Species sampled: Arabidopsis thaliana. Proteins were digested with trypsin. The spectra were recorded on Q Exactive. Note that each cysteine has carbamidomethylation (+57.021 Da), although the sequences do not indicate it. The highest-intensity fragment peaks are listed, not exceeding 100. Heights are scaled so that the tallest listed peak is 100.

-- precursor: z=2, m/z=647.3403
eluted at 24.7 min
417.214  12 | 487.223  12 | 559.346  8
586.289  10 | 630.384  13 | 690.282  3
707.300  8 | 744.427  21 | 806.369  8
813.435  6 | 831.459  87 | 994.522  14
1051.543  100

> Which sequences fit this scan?
1. EIGYSNADVVVK | 0.99

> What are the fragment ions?
559.346  y_5
630.384  y_6
744.427  y_7
831.459  y_8
994.522  y_9
1051.543  y_10

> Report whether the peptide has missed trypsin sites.
No site was missed.

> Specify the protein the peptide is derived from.
Probable inactive shikimate kinase like 2, chloroplastic (SKL2, O82290), residues 309 to 320 (not unique: other genes encoding it, 1).